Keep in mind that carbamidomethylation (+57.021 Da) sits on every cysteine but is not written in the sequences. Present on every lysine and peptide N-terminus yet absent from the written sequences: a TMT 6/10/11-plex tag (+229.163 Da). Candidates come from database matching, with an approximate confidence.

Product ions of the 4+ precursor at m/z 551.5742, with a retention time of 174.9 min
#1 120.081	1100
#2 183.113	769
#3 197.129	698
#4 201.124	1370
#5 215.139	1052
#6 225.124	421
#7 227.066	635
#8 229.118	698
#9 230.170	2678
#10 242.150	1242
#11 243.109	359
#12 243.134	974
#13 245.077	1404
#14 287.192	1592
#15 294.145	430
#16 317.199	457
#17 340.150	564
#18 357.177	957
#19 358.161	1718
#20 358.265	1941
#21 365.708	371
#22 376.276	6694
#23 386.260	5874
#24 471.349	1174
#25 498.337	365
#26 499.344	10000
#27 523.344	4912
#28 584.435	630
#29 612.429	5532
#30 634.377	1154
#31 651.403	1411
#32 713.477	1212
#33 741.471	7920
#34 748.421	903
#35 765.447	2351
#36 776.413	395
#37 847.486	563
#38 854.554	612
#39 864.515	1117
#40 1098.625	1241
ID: GVLLEIEDLQVNQFK [very strong]
Modifications: only the fixed ones; Molecular formula: C95[13C]8H169N21[15N]2O29; Calculated mass: 2202.2666 Da; Backbone bonds with an ion: 12 of 14; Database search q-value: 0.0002; Order not fixed by the main ion series: E7-D8, L9-Q10
Assignments:
#1 120.081	1100 F immonium
#2 183.113	769 n/a
#3 197.129	698 n/a
#4 201.124	1370 int. DL-CO
#5 215.139	1052 int. LE-CO
#6 225.124	421 int. LE-H2O
#7 227.066	635 int. ED-H2O
#8 229.118	698 int. DL
#9 230.170	2678 whole tag
#10 242.150	1242 int. LQ
#11 243.109	359 int. NQ
#12 243.134	974 int. LE
#13 245.077	1404 int. ED
#14 287.192	1592 b1
#15 294.145	430 n/a
#16 317.199	457 n/a
#17 340.150	564 int. IED-H2O
#18 357.177	957 int. DLQ
#19 358.161	1718 int. IED
#20 358.265	1941 a2
#21 365.708	371 n/a
#22 376.276	6694 y1
#23 386.260	5874 b2
#24 471.349	1174 a3
#25 498.337	365 n/a
#26 499.344	10000 b3
#27 523.344	4912 y2
#28 584.435	630 a4
#29 612.429	5532 b4
#30 634.377	1154 y3-NH3
#31 651.403	1411 y3
#32 713.477	1212 a5
#33 741.471	7920 b5
#34 748.421	903 y4-NH3
#35 765.447	2351 y4
#36 776.413	395 n/a
#37 847.486	563 y5-NH3
#38 854.554	612 b6
#39 864.515	1117 y5
#40 1098.625	1241 b8

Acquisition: The sample is from Homo sapiens. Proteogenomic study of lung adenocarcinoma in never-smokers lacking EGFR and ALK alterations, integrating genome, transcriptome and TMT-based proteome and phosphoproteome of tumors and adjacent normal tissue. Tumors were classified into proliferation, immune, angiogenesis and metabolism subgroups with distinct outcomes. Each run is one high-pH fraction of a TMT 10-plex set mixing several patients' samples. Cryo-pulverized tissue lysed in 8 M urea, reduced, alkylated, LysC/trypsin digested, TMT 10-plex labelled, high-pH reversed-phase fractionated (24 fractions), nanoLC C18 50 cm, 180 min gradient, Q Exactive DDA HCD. Sample details: material: lung tissue; clinical group: never-smoker lung adenocarcinoma without EGFR or ALK alteration; extract: tryptic peptides, high-pH reversed-phase fraction, global proteome; fraction: 1. Proteolytic enzyme: trypsin. Instrument: Q Exactive (fragmentation by HCD).